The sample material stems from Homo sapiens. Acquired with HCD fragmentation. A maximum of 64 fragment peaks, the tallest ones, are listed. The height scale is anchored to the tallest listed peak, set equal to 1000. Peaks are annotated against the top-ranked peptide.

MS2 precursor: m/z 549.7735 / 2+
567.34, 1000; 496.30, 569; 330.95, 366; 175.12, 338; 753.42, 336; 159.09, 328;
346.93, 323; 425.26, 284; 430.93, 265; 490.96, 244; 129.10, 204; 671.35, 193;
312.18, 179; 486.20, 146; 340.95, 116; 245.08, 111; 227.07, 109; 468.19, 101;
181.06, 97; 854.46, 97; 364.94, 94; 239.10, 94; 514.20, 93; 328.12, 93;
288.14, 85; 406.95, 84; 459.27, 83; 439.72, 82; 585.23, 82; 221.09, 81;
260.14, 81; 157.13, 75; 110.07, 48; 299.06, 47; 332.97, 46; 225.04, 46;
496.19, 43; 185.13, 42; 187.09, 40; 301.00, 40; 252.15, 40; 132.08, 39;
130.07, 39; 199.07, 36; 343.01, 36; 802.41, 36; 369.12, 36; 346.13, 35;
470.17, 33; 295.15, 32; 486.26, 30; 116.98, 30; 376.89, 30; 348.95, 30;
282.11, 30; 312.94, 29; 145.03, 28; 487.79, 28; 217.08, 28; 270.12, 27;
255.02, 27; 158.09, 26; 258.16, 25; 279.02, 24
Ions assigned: y1 (175.12); y2 (312.18); y3 (425.26); y4 (496.30); y5 (567.34); y6 (753.42); y7 (854.46); b2 (245.08); b3 (346.13); y1-NH3 (158.09); y2-NH3 (295.15); b2-H2O (227.07); b3-H2O (328.12); b4-H2O (514.20); b5-H2O (585.23); a2 (217.08); int(AL-CO) (157.13); int(AL) (185.13); int(TW-CO) (260.14); int(TW-H2O) (270.12); int(TW) (288.14); H immonium (110.07); W immonium (159.09)
Peptide candidates:
1. EDTWAALHR	near certain, 99%
Mods: none | Monoisotopic mass: 1097.5254 Da | Mass error: +6.4 ppm | Backbone bonds with an ion: 7 of 8 | Order taken from the database: E1-D2